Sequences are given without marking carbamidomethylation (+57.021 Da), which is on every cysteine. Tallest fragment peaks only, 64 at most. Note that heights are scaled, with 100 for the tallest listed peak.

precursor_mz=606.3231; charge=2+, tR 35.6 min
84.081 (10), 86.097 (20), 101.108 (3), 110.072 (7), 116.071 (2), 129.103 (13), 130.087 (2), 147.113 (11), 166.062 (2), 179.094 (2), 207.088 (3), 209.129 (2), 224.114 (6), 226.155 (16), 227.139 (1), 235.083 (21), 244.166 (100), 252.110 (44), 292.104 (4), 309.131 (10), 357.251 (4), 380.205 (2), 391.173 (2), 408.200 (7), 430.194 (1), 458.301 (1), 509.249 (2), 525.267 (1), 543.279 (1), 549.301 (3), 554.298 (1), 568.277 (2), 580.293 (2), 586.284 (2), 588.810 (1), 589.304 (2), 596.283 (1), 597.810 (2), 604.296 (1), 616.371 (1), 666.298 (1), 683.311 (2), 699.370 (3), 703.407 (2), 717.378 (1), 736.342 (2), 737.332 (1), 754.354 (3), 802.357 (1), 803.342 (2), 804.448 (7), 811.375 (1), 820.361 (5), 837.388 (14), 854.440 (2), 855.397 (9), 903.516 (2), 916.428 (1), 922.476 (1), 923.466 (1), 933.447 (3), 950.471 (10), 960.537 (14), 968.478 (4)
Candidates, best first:
* NHGVTSSATIPK [confident, 99%]
Chemical formula: C51H86N16O18 | Mass error: +0.9 ppm | Explained intensity: 88% | Bond coverage: 11 of 11 | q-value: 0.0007 | Protein's organism: Leishmania tarentolae | Neutral mass: 1210.632 Da
Peaks accounted for: K-17 immonium at 84.081 | L/I immonium at 86.097 | K immonium at 101.108 | H immonium at 110.072 | y1-18 at 129.103 | y1-17 at 130.087 | y1 at 147.113 | a2 at 224.114 | y2-18 at 226.155 | y2-17 at 227.139 | b2-17 at 235.083 | y2 at 244.166 | b2 at 252.110 | b3-17 at 292.104 | b3 at 309.131 | y3 at 357.251 | a4 at 380.205 | b4-17 at 391.173 | b4 at 408.200 | y4 at 458.301 | b5 at 509.249 | y11^2 at 549.301 | b6 at 596.283 | parent-17^2 at 597.810 | y6 at 616.371 | b7 at 683.311 | y7 at 703.407 | b8-18 at 736.342 | b8 at 754.354 | y8 at 804.448 | b9-18 at 837.388 | b9 at 855.397 | y9 at 903.516 | b10-18 at 950.471 | y10 at 960.537 | b10 at 968.478

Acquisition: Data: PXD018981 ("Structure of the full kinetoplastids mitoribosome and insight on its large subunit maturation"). Organisms in this study: Leishmania tarentolae and Trypanosoma cruzi cruzi. The proteins were cleaved with trypsin. MS/MS acquired on Q Exactive.